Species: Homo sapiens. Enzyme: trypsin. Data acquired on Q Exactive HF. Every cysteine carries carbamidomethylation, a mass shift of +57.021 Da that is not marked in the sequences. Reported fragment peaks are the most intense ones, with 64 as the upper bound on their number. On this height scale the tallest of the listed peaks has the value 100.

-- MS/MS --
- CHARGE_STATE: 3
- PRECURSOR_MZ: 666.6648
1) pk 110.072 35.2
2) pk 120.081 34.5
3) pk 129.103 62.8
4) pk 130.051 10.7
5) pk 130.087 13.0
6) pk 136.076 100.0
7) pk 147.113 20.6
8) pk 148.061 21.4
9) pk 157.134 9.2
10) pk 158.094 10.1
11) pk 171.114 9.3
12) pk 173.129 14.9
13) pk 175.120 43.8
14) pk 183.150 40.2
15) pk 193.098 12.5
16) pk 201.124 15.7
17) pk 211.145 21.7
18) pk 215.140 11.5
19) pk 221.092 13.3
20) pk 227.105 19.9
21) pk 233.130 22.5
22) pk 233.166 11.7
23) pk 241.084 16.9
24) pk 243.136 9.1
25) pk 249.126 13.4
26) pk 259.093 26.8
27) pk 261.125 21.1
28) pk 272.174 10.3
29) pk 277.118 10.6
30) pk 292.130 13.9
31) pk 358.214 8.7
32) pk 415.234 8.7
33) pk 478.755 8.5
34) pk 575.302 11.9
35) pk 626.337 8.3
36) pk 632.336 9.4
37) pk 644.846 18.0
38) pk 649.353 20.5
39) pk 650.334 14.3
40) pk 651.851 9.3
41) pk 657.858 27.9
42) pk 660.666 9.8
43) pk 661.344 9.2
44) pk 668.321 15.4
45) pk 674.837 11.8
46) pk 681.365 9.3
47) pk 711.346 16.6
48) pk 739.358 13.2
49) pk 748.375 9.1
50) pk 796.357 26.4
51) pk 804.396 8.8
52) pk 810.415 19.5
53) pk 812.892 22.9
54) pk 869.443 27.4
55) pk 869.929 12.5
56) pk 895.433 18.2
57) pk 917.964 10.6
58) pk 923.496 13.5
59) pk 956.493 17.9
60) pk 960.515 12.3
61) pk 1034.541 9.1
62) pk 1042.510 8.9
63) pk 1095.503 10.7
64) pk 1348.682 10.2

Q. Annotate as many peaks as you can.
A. 148.06 y1 +E; 748.38 y6; 1034.54 y9 +TGK; 674.84 y12^2 +GQE; 739.36 y13^2 +E; 812.89 y14^2 +F; 869.44 y15^2 +L; 917.96 y16^2 +P; 261.13 b2 +YP; 130.05 y1-H2O; 259.09 y2-H2O; 233.13 a2; 660.67 parent-H2O^3; 358.21 internal PLF; 120.08 immonium F; 136.08 immonium Y

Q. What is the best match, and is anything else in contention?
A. YPLFEGQETGKKETIEE, probability 0.99

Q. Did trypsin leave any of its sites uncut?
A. Cleavage was missed after K11 and K12, for a total of 2.

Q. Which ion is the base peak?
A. The peak at m/z 136.076 is immonium Y: the immonium ion of tyrosine.

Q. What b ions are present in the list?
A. b2.